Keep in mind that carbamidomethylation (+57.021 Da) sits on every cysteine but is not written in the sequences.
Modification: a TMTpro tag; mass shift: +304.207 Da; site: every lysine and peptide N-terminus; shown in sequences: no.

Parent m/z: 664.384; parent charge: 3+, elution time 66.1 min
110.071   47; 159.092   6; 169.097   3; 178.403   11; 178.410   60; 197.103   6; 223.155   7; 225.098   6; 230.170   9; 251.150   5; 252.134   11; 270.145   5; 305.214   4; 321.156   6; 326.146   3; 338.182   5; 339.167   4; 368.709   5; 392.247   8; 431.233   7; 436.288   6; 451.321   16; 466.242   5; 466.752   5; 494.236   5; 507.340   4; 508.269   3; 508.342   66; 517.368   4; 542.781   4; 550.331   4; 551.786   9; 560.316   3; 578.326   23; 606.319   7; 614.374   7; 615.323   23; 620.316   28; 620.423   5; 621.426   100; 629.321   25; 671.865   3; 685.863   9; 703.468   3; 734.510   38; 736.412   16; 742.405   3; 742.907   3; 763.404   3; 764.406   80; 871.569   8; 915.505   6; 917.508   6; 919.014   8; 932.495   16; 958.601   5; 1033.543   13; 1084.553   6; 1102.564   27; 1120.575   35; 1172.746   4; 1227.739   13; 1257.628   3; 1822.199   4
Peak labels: 451.321 = y1 +K, 508.342 = y2 +G, 621.426 = y3 +I, 734.510 = y4 +I, 871.569 = y5 +H, 436.288 = y5²⁺, 958.601 = y6 +S, 1227.739 = y9 +PAT, 614.374 = y9²⁺, 392.247 = b1 +S, 578.326 = b2 +W, 764.406 = b3 +W, 932.495 = b5 +PA, 1033.543 = b6 +T, 1120.575 = b7 +S, 1257.628 = b8 +H, 629.321 = b8²⁺, 685.863 = b9²⁺ +I, 742.405 = b10²⁺ +I, 560.316 = b2-H2O, 1102.564 = b7-H2O, 620.316 = b8-H2O²⁺, 550.331 = a2, 736.412 = a3, 169.097 = int(PA), 197.103 = int(SH-CO), 223.155 = int(HI-CO), 225.098 = int(SH), 251.150 = int(HI), 252.134 = int(PAT-H2O), 270.145 = int(PAT), 326.146 = int(TSH), 338.182 = int(SHI), 494.236 = int(PATSH), 110.071 = imm(H), 159.092 = imm(W), 305.214 = cleaved tag, 742.907 = b10²⁺ 13C
Call: SWWPATSHIIGK
Reliability: 0.99
Modified residues: only the fixed ones
Molecular formula: C82[13C]14H145N19[15N]4O22
Theoretical neutral mass: 1990.1286 Da
Bonds covered: 10 of 11
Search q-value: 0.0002
Taxon: Homo sapiens
Neutral mass: 1990.130 Da

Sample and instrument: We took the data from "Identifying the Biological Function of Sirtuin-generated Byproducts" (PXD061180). The biological source of the sample is Homo sapiens. Recorded for this sample: strain: HCT116; material: cell lysate; extract: soluble fraction after 48-58 °C heat gradient; multiplexed treatments: water control, O-acetyl-ADP-ribose, ADP-ribose, nicotinamide, NAD, AMP (1 mM each). Enzyme used for proteolysis: trypsin. Fragmentation: HCD; instrument: Orbitrap Fusion Lumos.